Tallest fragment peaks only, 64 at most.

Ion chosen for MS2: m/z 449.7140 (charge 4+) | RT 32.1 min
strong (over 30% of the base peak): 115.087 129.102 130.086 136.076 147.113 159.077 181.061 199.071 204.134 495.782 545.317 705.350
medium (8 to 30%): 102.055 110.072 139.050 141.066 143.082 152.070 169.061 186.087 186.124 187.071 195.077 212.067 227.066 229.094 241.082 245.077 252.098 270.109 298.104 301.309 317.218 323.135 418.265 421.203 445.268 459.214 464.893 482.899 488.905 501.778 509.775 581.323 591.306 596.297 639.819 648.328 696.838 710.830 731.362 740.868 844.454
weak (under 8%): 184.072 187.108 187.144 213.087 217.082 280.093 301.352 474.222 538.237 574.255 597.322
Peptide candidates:
1) EDAANNYARGH(ox)YTIGK (prob. 65%)
Measured neutral mass: 1794.827 Da
Annotation:
| m/z | ion |
|---|---|
| 102.055 | a1 |
| 110.072 | Imm-H |
| 129.102 | y1-H2O |
| 130.086 | y1-NH3 |
| 136.076 | Imm-Y |
| 147.113 | y1 |
| 186.124 | y2-H2O |
| 187.108 | y2-NH3 |
| 204.134 | y2 |
| 217.082 | a2 |
| 227.066 | b2-H2O |
| 245.077 | b2 |
| 298.104 | b3-H2O |
| 317.218 | y3 |
| 418.265 | y4 |
| 509.775 | y9++ |
| 591.306 | y10++ |
| 639.819 | y11-NH3++ |
| 648.328 | y11++ |
| 696.838 | y12-NH3++ |
| 705.350 | y12++ |
| 740.868 | y13++ |

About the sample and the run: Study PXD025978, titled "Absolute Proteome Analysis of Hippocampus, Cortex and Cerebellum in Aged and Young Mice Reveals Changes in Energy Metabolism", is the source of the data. Species sampled: Mus musculus. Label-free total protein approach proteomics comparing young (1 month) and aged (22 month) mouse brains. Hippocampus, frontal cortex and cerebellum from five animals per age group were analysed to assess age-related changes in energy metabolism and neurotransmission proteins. Sample details: strain: C57BL/10J; extract: SDS lysate, MED FASP LysC and trypsin digest. The peptides result from digestion with trypsin. Instrument used: Q Exactive HF. Fragmentation used: HCD.